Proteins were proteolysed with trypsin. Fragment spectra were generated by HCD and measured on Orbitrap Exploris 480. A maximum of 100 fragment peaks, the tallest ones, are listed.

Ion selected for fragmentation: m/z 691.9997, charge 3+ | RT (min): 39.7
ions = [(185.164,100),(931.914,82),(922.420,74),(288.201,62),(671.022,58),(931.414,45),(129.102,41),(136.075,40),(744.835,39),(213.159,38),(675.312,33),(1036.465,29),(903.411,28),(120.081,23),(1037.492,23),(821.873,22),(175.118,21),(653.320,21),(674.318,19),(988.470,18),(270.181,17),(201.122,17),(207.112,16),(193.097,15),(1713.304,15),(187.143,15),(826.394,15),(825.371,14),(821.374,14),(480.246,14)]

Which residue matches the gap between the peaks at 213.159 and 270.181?
gap=57.022; residue=glycine (G); residue mass=57.021

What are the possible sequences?
VLGYGFDASKNPGDSYDLR
Conf.: secure
Other possibilities: none found

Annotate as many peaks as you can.
120.081	Imm-F
136.075	Imm-Y
175.118	y1
185.164	a2
213.159	b2
270.181	b3
288.201	y2
653.320	y5
821.374	y15^2
821.873	y15^2 iso1
825.371	y7
922.420	y8
931.414	y17^2
931.914	y17^2 iso1
1036.465	y9
1037.492	p^2

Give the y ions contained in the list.
y1, y2, y5, y7, y8, y9, y15 and y17.

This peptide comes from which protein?
LEM protein 2 (lem-2, Q9XTB5), residues 279 to 297.

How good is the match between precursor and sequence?
Expected m/z 692.0007; deviation -1.5 ppm.

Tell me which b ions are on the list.
b2 and b3.